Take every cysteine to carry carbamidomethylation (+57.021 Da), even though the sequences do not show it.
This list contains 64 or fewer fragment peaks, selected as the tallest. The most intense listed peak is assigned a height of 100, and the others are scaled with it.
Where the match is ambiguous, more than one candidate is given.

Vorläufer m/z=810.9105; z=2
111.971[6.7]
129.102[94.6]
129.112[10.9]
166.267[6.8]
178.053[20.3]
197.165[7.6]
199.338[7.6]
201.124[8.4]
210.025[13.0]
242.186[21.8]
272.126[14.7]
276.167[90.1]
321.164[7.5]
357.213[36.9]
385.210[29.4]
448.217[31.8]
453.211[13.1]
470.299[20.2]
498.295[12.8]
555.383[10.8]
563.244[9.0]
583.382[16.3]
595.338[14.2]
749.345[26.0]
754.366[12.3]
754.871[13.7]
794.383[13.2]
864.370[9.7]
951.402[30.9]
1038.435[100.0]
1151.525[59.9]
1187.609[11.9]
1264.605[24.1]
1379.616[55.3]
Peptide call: IKDLLSSDSVDGDTR (secure)
Intensity explained: 62%; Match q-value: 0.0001; Residues whose order the peaks leave open: S9-V10, G12-D13, T14-R15
Peak identities:
111.971[6.7] <unknown>
129.102[94.6] <unknown>
129.112[10.9] <unknown>
166.267[6.8] <unknown>
178.053[20.3] <unknown>
197.165[7.6] <unknown>
199.338[7.6] <unknown>
201.124[8.4] <internal LS>
210.025[13.0] <unknown>
242.186[21.8] <b2>
272.126[14.7] <internal VDG>
276.167[90.1] <y2>
321.164[7.5] <unknown>
357.213[36.9] <b3>
385.210[29.4] <unknown>
448.217[31.8] <y4>
453.211[13.1] <unknown>
470.299[20.2] <b4>
498.295[12.8] <unknown>
555.383[10.8] <a5>
563.244[9.0] <y5>
583.382[16.3] <b5>
595.338[14.2] <unknown>
749.345[26.0] <y7>
754.366[12.3] <y14²⁺>
754.871[13.7] <y14²⁺ 13C>
794.383[13.2] <unknown>
864.370[9.7] <y8>
951.402[30.9] <y9>
1038.435[100.0] <y10>
1151.525[59.9] <y11>
1187.609[11.9] <unknown>
1264.605[24.1] <y12>
1379.616[55.3] <unknown>

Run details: Cleavage enzyme: trypsin. Instrument and fragmentation method: Q Exactive, HCD.